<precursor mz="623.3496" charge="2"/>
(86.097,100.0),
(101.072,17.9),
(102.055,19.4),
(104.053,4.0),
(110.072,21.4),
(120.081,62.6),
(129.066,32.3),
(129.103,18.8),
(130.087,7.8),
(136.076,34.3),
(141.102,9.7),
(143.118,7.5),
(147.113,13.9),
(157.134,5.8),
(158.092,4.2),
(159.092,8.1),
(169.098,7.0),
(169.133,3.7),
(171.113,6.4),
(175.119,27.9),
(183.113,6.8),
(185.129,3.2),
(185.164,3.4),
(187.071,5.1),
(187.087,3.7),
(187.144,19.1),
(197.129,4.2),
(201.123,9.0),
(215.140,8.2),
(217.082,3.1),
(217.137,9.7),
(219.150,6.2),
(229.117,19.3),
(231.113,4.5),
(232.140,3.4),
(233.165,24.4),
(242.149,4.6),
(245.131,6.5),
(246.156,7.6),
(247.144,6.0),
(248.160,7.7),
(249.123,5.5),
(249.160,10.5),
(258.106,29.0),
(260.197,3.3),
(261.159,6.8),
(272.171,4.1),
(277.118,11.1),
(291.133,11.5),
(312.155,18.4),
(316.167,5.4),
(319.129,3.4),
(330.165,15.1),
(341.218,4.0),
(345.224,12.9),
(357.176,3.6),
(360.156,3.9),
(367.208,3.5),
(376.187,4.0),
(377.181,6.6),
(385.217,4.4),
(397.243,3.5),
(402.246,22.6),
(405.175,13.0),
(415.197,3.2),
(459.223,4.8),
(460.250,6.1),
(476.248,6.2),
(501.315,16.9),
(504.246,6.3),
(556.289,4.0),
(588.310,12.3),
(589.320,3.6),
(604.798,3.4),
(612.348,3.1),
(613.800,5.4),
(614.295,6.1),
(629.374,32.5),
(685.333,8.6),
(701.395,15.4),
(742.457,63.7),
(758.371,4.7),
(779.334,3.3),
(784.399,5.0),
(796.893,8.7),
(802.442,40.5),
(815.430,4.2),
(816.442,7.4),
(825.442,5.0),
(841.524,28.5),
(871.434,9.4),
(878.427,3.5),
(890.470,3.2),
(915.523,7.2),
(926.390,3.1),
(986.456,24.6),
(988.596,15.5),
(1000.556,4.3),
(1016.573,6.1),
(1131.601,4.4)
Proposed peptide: GAEFVIQVGAVR
Confidence in the match: very high
Other candidates: none in contention
Mods: none | Chemical formula: C56H92N16O16 | Error: -2.5 ppm | Matched intensity: 49% | Cleavages seen: 9 of 11 | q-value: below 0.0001 | From protein: arsenite-transporting ATPase (MXAN_4294, Q1D4F4) | Residues: 342-353 | Organism: Myxococcus xanthus | Neutral mass: 1244.685 Da | Residues the ladder does not order: G1-A2, A10-V11
Ion assignments: 86.097 is imm. L/I | 101.072 is a2 | 102.055 is imm. E | 120.081 is imm. F | 129.066 is b2 | 143.118 is int. AV-CO | 158.092 is y1-NH3 | 171.113 is int. AV | 175.119 is y1 | 219.150 is int. FV-CO | 242.149 is int. IQ | 247.144 is int. FV | 249.123 is int. EF-CO | 258.106 is b3 | 277.118 is int. EF | 341.218 is int. VIQ | 345.224 is y3 | 376.187 is int. EFV | 377.181 is a4 | 385.217 is y4-NH3 | 402.246 is y4 | 405.175 is b4 | 476.248 is a5 | 501.315 is y5 | 504.246 is b5 | 612.348 is y6-NH3 | 629.374 is y6 | 742.457 is y7 | 841.524 is y8 | 988.596 is y9

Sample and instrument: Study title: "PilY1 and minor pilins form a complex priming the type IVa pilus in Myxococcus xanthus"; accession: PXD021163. Derived from Myxococcus xanthus DK 1622. The sample: strain: DK1622 derivative. enzyme=trypsin. These spectra were measured on Q Exactive.